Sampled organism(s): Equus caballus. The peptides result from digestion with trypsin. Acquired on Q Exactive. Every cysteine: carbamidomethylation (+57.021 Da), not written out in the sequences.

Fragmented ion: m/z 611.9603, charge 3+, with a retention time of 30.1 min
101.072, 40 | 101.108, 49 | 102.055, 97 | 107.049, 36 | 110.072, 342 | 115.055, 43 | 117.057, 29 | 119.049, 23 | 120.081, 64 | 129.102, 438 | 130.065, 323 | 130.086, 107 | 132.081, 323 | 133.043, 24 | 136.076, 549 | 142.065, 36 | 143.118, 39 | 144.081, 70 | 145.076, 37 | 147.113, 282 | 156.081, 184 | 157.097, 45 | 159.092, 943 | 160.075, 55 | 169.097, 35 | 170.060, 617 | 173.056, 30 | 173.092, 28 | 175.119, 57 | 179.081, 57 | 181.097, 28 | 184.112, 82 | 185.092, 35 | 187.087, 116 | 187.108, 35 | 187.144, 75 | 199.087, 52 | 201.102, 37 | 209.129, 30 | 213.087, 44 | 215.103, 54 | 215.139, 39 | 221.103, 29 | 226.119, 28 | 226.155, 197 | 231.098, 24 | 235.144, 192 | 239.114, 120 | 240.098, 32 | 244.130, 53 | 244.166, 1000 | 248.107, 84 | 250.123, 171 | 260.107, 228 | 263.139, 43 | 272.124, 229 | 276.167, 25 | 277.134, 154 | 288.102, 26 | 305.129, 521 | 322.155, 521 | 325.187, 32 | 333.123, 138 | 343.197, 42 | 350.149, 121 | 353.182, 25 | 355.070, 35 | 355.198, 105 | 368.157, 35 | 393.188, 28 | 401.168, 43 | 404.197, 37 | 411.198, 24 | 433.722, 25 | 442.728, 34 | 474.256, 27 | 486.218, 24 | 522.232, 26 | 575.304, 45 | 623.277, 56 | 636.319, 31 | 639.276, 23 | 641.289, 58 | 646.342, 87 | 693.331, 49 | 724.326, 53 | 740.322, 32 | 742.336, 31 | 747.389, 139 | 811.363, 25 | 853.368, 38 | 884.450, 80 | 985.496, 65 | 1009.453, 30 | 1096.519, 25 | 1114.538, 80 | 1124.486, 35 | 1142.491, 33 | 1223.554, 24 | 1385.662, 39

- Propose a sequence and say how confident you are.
  WYVDGVETHTATTEPK 0.99

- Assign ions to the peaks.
  imm(K) 101.108, imm(E) 102.055, imm(H) 110.072, y1-H2O 129.102, y1-NH3 130.086, imm(Y) 136.076, y1 147.113, GV internal 157.097, imm(W) 159.092, DG internal 173.056, TA internal 173.092, y3(2+) 187.108, ET-H2O internal 213.087, VD internal 215.103, TH-H2O internal 221.103, y2-H2O 226.155, ET internal 231.098, YV-CO internal 235.144, TH internal 239.114, y2 244.166, YV internal 263.139, VDG internal 272.124, a2 322.155, b2 350.149, y3-H2O 355.198, ETH internal 368.157, DGVE internal 401.168, THTA internal 411.198, y8-H2O(2+) 433.722, y8(2+) 442.728, y4 474.256, y5 575.304, y6 646.342, y13(2+) 693.331, y7 747.389, y8 884.450, y9 985.496, y10-H2O 1096.519, y10 1114.538, y13 1385.662